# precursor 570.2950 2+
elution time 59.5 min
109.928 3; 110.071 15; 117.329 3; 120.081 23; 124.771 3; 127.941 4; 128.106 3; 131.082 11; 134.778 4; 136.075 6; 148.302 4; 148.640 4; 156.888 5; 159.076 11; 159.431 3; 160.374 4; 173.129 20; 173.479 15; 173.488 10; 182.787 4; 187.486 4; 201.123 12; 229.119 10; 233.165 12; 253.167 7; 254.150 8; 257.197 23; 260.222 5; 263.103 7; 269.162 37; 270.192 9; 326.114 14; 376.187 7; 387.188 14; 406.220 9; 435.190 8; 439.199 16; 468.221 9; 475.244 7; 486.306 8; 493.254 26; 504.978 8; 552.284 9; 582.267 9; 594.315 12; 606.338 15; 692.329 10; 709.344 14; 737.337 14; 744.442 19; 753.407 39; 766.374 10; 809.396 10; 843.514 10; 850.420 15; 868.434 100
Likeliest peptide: ASIDFLSHHL, 99%
PTMs: none
Calculated monoisotopic mass: 1138.5771 Da
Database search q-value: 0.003
Source protein: Insulin receptor substrate 2 (IRS2, Q9Y4H2)
Observed mass: 1138.575 Da
Order taken from the database: A1-S2, H9-L10
Fragment ions:
110.071	imm(H)
120.081	imm(F)
131.082	a2
159.076	b2
173.129	int SI-28
201.123	int SI
229.119	int ID
254.150	b3-18
263.103	int DF
269.162	y2
376.187	int IDF
387.188	b4
406.220	y3
475.244	y4-18
493.254	y4
606.338	y5
753.407	y6
850.420	y7-18
868.434	y7

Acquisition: Taxonomy: Homo sapiens. Sample conditions: run type: fraction series; strain: SK-N-MC expressing HLA-A*02:01; material: cells; health: Ewing sarcoma; treatment: untreated; extract: HLA class I peptides (bb7.2 immunoprecipitation); fraction: 4. Was there a digestion step? No, the peptides were measured without protease treatment. Measurements were performed with Orbitrap Fusion as the instrument.